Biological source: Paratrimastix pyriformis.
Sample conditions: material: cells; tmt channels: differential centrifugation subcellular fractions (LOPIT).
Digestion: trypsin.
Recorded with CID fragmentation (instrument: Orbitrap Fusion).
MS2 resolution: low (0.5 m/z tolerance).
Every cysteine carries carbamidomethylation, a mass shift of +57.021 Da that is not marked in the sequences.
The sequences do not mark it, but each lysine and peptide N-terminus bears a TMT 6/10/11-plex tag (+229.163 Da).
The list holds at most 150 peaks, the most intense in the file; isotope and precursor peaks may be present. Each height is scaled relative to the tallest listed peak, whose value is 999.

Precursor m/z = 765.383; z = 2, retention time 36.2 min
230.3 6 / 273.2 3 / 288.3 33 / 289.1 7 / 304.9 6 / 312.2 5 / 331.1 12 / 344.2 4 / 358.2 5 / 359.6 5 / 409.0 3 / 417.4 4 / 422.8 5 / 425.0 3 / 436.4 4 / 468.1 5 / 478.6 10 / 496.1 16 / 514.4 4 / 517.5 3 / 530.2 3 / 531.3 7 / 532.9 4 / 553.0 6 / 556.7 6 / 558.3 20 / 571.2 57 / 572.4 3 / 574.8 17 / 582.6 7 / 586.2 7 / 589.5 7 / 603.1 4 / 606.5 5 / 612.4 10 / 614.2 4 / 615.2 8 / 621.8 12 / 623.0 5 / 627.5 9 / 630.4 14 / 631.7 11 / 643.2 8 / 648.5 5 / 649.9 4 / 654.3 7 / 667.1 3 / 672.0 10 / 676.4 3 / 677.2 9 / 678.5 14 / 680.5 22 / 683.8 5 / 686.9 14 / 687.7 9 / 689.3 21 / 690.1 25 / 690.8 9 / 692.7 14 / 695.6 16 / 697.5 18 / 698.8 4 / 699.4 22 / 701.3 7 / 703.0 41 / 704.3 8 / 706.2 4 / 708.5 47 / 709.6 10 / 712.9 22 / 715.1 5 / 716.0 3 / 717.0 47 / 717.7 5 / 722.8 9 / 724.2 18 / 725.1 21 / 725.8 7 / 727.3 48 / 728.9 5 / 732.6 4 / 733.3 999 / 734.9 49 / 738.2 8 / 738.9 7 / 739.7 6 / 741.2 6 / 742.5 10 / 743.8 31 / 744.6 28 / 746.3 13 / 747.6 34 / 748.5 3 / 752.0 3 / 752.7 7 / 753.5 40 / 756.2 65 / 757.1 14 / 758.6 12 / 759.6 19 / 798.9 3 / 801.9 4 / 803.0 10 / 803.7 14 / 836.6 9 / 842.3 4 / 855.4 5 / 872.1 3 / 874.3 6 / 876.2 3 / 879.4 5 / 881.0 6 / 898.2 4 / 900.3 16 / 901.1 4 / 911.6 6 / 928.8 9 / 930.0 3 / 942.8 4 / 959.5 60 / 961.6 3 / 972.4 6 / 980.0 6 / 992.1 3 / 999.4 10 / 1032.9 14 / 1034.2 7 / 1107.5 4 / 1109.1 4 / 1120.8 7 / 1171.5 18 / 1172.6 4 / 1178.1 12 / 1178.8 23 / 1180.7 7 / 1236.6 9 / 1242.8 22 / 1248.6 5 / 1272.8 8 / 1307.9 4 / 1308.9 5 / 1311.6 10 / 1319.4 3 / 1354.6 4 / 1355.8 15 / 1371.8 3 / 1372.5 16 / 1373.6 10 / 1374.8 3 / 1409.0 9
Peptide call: EHM(+15.99)EQVGGEIR
Conf.: 90%
Modified residues: oxidation on M3
Formula: C60[13C]4H105N18[15N]O22S
Theoretical neutral mass: 1528.7507 Da
Explained intensity: 4%
Backbone bonds with an ion: 1 of 10
Observed mass: 1528.751 Da
Fragment annotation: y2 at 288.3, p-H2O++ at 756.2